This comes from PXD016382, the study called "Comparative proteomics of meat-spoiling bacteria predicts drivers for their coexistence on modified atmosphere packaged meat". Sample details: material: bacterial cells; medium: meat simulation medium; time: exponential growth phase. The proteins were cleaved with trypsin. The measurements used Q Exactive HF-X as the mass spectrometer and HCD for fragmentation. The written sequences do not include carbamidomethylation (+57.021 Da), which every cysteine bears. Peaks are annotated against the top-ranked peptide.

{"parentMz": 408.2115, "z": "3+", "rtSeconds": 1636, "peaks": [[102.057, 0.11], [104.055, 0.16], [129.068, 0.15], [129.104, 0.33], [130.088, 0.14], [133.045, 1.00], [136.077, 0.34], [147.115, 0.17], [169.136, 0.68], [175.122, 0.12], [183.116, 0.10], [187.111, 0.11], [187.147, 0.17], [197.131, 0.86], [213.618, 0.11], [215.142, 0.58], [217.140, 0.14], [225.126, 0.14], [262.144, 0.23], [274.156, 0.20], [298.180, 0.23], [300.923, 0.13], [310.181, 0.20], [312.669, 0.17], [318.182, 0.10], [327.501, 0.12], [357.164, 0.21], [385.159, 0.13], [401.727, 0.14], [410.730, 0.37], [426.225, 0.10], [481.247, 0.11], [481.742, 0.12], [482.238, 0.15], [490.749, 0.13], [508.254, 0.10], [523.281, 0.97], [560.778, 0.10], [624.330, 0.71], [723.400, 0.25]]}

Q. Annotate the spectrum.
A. 133.045 (imm C(cam)), 523.281 (y4), 197.131 (PV internal), 624.330 (y5), 169.136 (PV-CO internal), 215.142 (a2), 410.730 (y7(2+)), 723.400 (y6), 298.180 (PVT internal), 262.144 (y4(2+)), 357.164 (CPV internal), 274.156 (y7(3+)), 312.669 (y5(2+)), 482.238 (y8-NH3(2+)), 401.727 (y7-H2O(2+)), 225.126 (b2-H2O), 490.749 (y8(2+)), 385.159 (b3-H2O), 481.742 (y8-H2O(2+)), 175.122 (y1), 327.501 (y8(3+)), 102.057 (a1), 213.618 (y3(2+)), 426.225 (y3)

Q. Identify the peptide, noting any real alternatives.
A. EICPVTPHNR 99%